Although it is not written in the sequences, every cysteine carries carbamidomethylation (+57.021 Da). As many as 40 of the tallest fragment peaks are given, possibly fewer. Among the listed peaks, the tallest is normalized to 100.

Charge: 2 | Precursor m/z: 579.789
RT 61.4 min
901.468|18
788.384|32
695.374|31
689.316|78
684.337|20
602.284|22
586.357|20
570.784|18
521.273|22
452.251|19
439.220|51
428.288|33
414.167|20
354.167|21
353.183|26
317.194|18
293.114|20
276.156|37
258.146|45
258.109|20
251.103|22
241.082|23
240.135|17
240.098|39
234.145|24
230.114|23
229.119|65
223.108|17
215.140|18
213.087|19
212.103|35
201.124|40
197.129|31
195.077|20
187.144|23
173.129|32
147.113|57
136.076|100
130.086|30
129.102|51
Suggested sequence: QELVSYYEK
Confidence: 99%
Modifications: none
Monoisotopic mass: 1157.5605 Da
Share of listed intensity explained: 63%
Bonds covered: 7 of 8
Protein's organism: Fusobacterium nucleatum
Stretches of unproven order: Q1-E2
Peaks accounted for: {"y(1)-H2O": 129.102, "y(1)-NH3": 130.086, "immonium Y": 136.076, "y(1)": 147.113, "internal SY-CO": 223.108, "a(2)": 230.114, "b(2)-H2O": 240.098, "b(2)-NH3": 241.082, "internal SY": 251.103, "b(2)": 258.109, "y(2)-H2O": 258.146, "y(2)": 276.156, "internal YE": 293.114, "b(3)-H2O": 353.183, "b(3)-NH3": 354.167, "internal SYY": 414.167, "y(3)": 439.220, "b(4)-H2O": 452.251, "precursor-H2O++": 570.784, "y(4)": 602.284, "y(5)": 689.316, "y(6)": 788.384, "y(7)": 901.468}

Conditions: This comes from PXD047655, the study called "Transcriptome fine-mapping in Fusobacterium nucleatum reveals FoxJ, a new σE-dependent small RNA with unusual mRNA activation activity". This sample is of Fusobacterium nucleatum subsp. nucleatum ATCC 23726 origin. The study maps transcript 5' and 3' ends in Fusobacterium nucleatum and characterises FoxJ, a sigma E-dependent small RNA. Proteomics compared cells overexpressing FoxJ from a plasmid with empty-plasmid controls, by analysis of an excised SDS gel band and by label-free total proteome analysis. Conditions of this sample: strain: ATCC 23726; material: cells; genome: NZ_CP028109.1. Proteins were proteolysed with trypsin. The instrument was Orbitrap Fusion, and the fragmentation method was HCD.